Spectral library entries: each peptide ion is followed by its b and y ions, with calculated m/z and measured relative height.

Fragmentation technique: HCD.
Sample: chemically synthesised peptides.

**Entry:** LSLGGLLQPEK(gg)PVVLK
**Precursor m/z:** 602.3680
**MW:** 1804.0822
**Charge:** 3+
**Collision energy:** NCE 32
147.1128: 600 (y1)
201.1234: 1899 (b2)
260.1969: 700 (y2)
359.2653: 300 (y3)
428.2504: 500 (b5)
512.3135: 2500 (y8^2)
541.3344: 600 (b6)
555.3865: 1899 (y5)
576.3428: 200 (y9^2)
632.8848: 200 (y10^2)
654.4185: 100 (b7)
689.4268: 100 (y11^2)
717.9376: 200 (y12^2)
746.4483: 800 (y13^2)
782.4771: 100 (b8)
797.5244: 600 (y6)
802.9904: 400 (y14^2)
846.5063: 300 (y15^2)
926.5670: 300 (y7)
1023.6197: 9999 (y8)
1151.6783: 1100 (y9)
1264.7623: 600 (y10)

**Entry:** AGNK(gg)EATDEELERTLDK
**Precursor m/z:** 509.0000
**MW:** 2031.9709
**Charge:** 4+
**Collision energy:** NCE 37
129.0659: 5600 (b2)
147.1128: 9999 (y1)
243.1088: 1600 (b3)
243.1270: 900 (b4^2)
262.1397: 8300 (y2)
307.6483: 700 (b5^2)
316.6899: 600 (y5^2)
343.1668: 500 (b6^2)
375.2238: 1600 (y3)
381.2112: 1200 (y6^2)
437.7533: 4199 (y7^2)
450.2245: 600 (y11^3)
476.2715: 2400 (y4)
485.2467: 3899 (b4)
502.2746: 3401 (y8^2)
566.7958: 6699 (y9^2)
614.2892: 4299 (b5)
624.3093: 8900 (y10^2)
632.3726: 4599 (y5)
674.8332: 6000 (y11^2)
685.3264: 1899 (b6)
710.3517: 4299 (y12^2)
761.4152: 7699 (y6)
774.8730: 1999 (y13^2)
874.4993: 8398 (y7)
1003.5419: 6098 (y8)
1132.5845: 2400 (y9)
1247.6113: 1999 (y10)

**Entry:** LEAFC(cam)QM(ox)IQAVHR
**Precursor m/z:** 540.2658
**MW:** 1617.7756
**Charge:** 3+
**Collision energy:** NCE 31
175.1190: 3601 (y1)
243.1339: 9999 (b2)
312.1779: 5400 (y2)
314.1711: 1999 (b3)
411.2463: 3200 (y3)
482.2834: 6601 (y4)
499.7636: 500 (y8^2)
579.7790: 5097 (y9^2)
610.3420: 7900 (y5)
653.3132: 3000 (y10^2)
688.8317: 6000 (y11^2)
723.4260: 5698 (y6)
753.3530: 1600 (y12^2)
870.4614: 2199 (y7)
998.5200: 1999 (y8)
1158.5507: 1200 (y9)

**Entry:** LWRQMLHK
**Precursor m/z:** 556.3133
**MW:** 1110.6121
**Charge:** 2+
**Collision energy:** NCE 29
147.1128: 3300 (y1)
284.1717: 3300 (y2)
397.2558: 300 (y3)
456.2718: 700 (b3)
483.2605: 4299 (b7^2)
499.7713: 1300 (y7^2)
715.3708: 1800 (b5)
812.4559: 900 (y6)
828.4549: 9999 (b6)
965.5138: 4499 (b7)

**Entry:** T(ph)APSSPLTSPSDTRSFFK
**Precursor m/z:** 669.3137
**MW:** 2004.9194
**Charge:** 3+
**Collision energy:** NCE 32
147.1128: 3798 (y1)
294.1812: 1300 (y2)
393.2189: 3798 (y6^2)
542.7747: 4499 (y9^2)
586.2908: 3200 (y10^2)
693.3566: 2099 (y12^2)
741.8830: 9999 (y13^2)
785.3990: 5600 (y14^2)
828.9150: 6601 (y15^2)
877.4414: 6401 (y16^2)
912.9600: 2199 (y17^2)
1084.5422: 5400 (y9)
1171.5742: 3000 (y10)
1272.6219: 1999 (y11)
1482.7587: 1300 (y13)

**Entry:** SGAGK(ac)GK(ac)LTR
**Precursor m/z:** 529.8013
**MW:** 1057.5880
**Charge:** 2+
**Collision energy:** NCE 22
145.0608: 600 (b2)
175.1190: 1100 (y1)
216.0979: 1400 (b3)
273.1194: 800 (b4)
276.1666: 2099 (y2)
389.2507: 1999 (y3)
393.7452: 700 (y6^2)
422.2560: 3798 (y7^2)
443.2249: 4099 (b5)
457.7745: 5097 (y8^2)
486.2853: 1300 (y9^2)
500.2463: 400 (b6)
559.3562: 1000 (y4)
616.3777: 9999 (y5)
670.3519: 800 (b7)
783.4359: 900 (b8)
786.4832: 1300 (y6)
843.5047: 2800 (y7)
884.4836: 600 (b9)
914.5418: 300 (y8)

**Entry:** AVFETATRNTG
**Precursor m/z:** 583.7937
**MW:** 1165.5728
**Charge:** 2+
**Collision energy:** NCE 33
171.1128: 2700 (b2)
177.0870: 400 (y2)
291.1299: 100 (y3)
318.1812: 900 (b3)
447.2310: 1000 (y4)
548.2787: 2500 (y5)
619.3158: 3701 (y6)
720.3563: 9999 (b7)
849.4061: 5297 (y8)
876.4574: 400 (b8)
990.5003: 300 (b9)
996.4745: 6298 (y9)

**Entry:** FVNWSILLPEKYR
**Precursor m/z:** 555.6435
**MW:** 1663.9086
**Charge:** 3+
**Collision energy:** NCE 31
175.1190: 500 (y1)
247.1441: 3300 (b2)
338.1823: 300 (y2)
346.6899: 2500 (y5^2)
361.1870: 1300 (b3)
403.2320: 700 (y6^2)
459.7740: 500 (y7^2)
466.2773: 700 (y3)
516.3160: 800 (y8^2)
547.2664: 200 (b4)
559.8320: 2900 (y9^2)
595.3198: 500 (y4)
634.2984: 300 (b5)
652.8717: 2500 (y10^2)
692.3726: 9999 (y5)
709.8932: 8100 (y11^2)
747.3824: 400 (b6)
759.4274: 1500 (y12^2)
805.4567: 3100 (y6)
860.4665: 200 (b7)
918.5407: 3701 (y7)
1031.6248: 1300 (y8)
1118.6569: 2600 (y9)

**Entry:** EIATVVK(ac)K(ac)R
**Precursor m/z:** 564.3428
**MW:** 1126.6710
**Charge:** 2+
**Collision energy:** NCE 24
175.1190: 700 (y1)
243.1339: 1999 (b2)
307.7029: 400 (y4^2)
314.1711: 1000 (b3)
345.2245: 1500 (y2)
357.2371: 900 (y5^2)
407.7609: 1100 (y6^2)
415.2187: 900 (b4)
443.2794: 1700 (y7^2)
499.8215: 100 (y8^2)
514.2871: 600 (b5)
515.3300: 4499 (y3)
613.3555: 200 (b6)
614.3984: 9999 (y4)
713.4669: 4399 (y5)
814.5145: 3701 (y6)
885.5516: 5698 (y7)